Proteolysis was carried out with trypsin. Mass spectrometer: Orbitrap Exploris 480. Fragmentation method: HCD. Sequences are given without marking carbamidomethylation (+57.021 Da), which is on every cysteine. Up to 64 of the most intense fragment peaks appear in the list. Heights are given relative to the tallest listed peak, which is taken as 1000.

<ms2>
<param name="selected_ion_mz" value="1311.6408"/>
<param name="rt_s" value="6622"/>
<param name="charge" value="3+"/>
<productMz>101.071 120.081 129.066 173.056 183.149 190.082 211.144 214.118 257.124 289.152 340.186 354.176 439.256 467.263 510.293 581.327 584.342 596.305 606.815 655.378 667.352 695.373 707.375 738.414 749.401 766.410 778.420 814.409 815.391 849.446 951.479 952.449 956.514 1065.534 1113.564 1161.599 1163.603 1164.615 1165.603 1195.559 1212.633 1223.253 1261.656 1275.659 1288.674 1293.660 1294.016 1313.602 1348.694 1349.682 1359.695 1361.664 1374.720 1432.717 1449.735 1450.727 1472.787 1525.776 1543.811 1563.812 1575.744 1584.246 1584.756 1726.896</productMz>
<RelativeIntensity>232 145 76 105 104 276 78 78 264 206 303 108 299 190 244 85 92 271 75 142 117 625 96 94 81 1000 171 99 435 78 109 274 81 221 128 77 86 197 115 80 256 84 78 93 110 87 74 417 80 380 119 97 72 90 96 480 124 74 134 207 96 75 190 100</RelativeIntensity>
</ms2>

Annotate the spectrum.
y2 +NG	190.082
y3 +V	289.152
y9	815.391
y10 +H	952.449
y11 +L	1065.534
y12 +V	1164.615
y14 +GQ	1349.682
y15 +T	1450.727
y16 +I	1563.812
y17 +Y	1726.896
y23 2+	1195.559
y30 2+	1584.246
b2 +AG	129.066
b3 +Q	257.124
b4 +P	354.176
b5 +I	467.263
b6 +E	596.305
b7 +V	695.373
b8 +A	766.410
b11 +PSY	1113.564
b12 +V	1212.633
b13 +F	1359.695
b14 +L	1472.787
b15 +A	1543.811
y2-NH3	173.056
y15-H2O	1432.717
y30-NH3 2+	1575.744
a2	101.071
a8	738.414
int. PI-CO	183.149
int. PI	211.144
int. VN	214.118
int. PIE	340.186
int. PIEV	439.256
int. PIEVA	510.293
int. PSYVFL	707.375
immonium F	120.081
y30 2+ 13C	1584.756

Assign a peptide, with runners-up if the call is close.
AGQPIEVAPSYVFLASNQCSSYITGQVLHPN(deam)GGTVVNG, fairly high, 90%

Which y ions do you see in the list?
y2, y3, y9, y10, y11, y12, y14, y15, y16, y17, y23 and y30.